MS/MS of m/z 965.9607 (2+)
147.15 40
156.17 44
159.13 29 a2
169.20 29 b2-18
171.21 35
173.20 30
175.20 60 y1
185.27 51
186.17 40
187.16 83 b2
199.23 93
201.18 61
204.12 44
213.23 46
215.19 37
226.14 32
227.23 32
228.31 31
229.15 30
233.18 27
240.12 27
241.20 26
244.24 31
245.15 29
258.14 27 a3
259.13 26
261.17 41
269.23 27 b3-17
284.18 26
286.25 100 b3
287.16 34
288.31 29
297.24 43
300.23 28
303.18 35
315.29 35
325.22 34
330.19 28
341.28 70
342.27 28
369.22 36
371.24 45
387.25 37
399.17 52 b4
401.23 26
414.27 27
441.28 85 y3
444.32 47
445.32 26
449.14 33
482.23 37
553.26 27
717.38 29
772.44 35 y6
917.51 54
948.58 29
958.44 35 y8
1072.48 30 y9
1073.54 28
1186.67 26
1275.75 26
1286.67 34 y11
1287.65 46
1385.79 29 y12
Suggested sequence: GEVLFVTINADESDHER - 99%
Cleavages seen: 10 of 16
Protein: Protein disulfide-isomerase (LOC551435, A0A7M7SQD3)
Position in protein: 282-298
Protein's organism: Apis mellifera
Neutral mass: 1929.907 Da
Stretches of unproven order: G1-E2, T7-I8, A10-D11, E12-D14, H15-E16

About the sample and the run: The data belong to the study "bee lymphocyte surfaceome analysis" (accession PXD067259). Sampled organism(s): Apis mellifera. The protein sample was treated with trypsin for digestion. Data were collected with HCD fragmentation on Orbitrap Exploris 240. Fragment m/z values are accurate only to about 0.5.